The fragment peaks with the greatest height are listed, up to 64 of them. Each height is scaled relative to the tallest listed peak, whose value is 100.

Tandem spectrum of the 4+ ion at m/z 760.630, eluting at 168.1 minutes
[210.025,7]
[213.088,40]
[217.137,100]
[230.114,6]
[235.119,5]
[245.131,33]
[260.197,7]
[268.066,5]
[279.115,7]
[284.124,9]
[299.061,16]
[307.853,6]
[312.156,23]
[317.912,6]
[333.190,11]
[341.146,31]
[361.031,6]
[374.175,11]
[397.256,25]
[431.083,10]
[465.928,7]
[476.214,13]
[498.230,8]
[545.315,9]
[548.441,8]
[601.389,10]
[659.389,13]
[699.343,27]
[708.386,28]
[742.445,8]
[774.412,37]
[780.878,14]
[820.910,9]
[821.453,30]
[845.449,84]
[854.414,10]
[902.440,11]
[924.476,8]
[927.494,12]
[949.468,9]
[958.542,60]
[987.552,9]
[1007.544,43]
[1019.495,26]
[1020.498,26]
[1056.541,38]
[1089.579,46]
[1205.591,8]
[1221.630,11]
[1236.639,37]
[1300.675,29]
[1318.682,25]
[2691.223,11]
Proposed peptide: MLEEGNFRPIIPDAGYFMLADYVHLK, strong, 90%
Monoisotopic mass: 3038.5034 Da
Backbone bonds with an ion: 12 of 25
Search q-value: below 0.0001
Precursor neutral mass: 3038.491 Da
Interpreted peaks: 213.088 = internal-PD | 217.137 = a2 | 245.131 = b2 | 260.197 = y2 | 279.115 = internal-FM | 284.124 = internal-PDA | 341.146 = internal-PDAG | 374.175 = b3 | 397.256 = y3 | 659.389 = y5 | 774.412 = y6 | 820.910 = b15++ | 845.449 = y7 | 902.440 = b16++ | 958.542 = y8 | 1089.579 = y9 | 1236.639 = y10 | 1300.675 = b11

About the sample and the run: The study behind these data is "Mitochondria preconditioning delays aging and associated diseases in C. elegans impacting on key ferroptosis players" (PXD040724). Species of origin: Caenorhabditis elegans. About 4000 worms per sample lysed with a TissueLyser II, in-solution tryptic digestion, micro-SPE clean-up, LC-MS/MS on a Q Exactive. Recorded for this sample: material: whole worms; extract: tryptic digest of worm lysate. Enzymatic digestion was performed using trypsin. Analysis was carried out on Q Exactive.